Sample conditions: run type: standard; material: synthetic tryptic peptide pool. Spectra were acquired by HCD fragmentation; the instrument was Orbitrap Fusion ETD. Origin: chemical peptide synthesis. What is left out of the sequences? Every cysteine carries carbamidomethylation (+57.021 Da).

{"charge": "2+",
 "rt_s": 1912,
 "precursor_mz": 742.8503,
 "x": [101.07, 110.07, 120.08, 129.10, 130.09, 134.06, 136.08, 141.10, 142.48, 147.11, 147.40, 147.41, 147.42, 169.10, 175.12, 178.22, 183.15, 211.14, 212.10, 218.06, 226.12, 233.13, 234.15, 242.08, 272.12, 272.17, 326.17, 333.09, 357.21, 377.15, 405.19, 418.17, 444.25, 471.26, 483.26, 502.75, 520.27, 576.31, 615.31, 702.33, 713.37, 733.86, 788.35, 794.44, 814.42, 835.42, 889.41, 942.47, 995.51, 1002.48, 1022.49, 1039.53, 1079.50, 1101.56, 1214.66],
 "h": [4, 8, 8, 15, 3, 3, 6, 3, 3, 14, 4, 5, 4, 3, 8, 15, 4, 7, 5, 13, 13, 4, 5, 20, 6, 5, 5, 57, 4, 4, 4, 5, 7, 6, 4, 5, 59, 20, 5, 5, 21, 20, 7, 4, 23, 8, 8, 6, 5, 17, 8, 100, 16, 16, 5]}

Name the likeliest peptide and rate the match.
1. GCDLPQTHSLSNR (high)

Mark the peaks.
  175.12 y1+
  576.31 y5+
  713.37 y6+
  814.42 y7+
  942.47 y8+
  1039.53 y9+
  520.27 y9++
  218.06 b2+
  333.09 b3+
  183.15 int LP-CO
  211.14 int LP
  226.12 int PQ
  326.17 int DLP
  101.07 imm. Q
  110.07 imm. H

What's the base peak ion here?
The signal at m/z 1039.53 is annotated y9+: the last 9 residues (PQTHSLSNR), charge 1+.

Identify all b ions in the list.
b2 and b3.